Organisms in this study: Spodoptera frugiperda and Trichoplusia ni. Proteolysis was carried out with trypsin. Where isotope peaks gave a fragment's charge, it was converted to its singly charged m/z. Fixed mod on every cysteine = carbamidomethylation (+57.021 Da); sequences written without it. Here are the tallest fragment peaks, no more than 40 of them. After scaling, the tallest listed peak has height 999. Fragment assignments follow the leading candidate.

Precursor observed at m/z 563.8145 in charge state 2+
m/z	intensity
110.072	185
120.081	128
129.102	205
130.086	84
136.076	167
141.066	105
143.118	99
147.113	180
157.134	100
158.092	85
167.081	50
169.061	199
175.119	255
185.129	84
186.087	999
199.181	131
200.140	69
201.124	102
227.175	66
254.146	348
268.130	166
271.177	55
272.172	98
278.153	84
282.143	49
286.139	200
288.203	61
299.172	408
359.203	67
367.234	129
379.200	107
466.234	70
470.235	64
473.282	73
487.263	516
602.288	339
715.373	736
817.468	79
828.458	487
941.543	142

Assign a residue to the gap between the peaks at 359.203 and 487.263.
The distance between the peaks is 128.060, which fits the residue mass of glutamine (Q), 128.059.

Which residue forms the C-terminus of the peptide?
Arginine (R).

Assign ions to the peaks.
158.092 is a2, 169.061 is b2-NH3, 175.119 is y1, 186.087 is b2, 199.181 is int(LL-CO), 227.175 is int(LL), 271.177 is a3, 272.172 is y2, 282.143 is b3-NH3, 299.172 is b3, 359.203 is y3, 470.235 is y4-NH3, 487.263 is y4, 602.288 is y5, 715.373 is y6, 828.458 is y7, 941.543 is y8

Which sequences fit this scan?
ANLLLDQSPR (almost certain)